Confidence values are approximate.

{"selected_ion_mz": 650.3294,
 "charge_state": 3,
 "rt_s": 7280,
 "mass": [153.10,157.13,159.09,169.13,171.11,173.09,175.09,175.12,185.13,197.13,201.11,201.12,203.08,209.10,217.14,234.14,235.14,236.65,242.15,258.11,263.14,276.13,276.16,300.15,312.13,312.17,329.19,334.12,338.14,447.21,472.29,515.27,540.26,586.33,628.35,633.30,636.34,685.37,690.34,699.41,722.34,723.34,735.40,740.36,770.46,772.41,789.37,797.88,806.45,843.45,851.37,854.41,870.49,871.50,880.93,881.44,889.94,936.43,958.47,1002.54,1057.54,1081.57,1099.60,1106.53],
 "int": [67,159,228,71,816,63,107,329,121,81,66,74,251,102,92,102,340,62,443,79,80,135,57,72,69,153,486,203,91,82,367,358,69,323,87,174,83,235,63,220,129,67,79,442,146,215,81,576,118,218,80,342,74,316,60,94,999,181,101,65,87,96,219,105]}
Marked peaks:
175.12: y1+ +R
329.19: y3+ +PG
515.27: y4+ +W
628.35: y5+ +L
685.37: y6+ +G
772.41: y7+ +S
843.45: y8+ +A
958.47: y9+ +D
1057.54: y10+ +V
633.30: y12++ +AD(na)
740.36: y14++ +TI
797.88: y15++ +D
854.41: y16++ +L
889.94: y17++ +A
171.11: b2+ +AV
242.15: b3+ +A
1106.53: b11+
312.17: y3-NH3+
789.37: y15-NH3++
880.93: y17-H2O++
153.10: b2-H2O+
157.13: AL-CO internal
185.13: AL internal
300.15: ALD internal
159.09: immonium W
881.44: y17-H2O++ M+1
Suggested sequence: AVALDTIADVDASGLWPGR with a sodium ion in place of a proton (+21.982 Da); the site is not settled
Posterior probability: 90%
Protein: Peptide methionine sulfoxide reductase MsrA (msrA-2, Q5LM24)
Position in protein: 104-122
Observed mass: 1947.966 Da

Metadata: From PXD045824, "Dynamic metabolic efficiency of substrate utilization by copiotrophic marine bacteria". Species listed for the study: Alteromonas macleodii and Ruegeria pomeroyi DSS-3. Conditions of this sample: strain: DSS-3; material: cells; medium: acetate. Enzyme used for proteolysis: trypsin. Acquisition instrument: Orbitrap Fusion.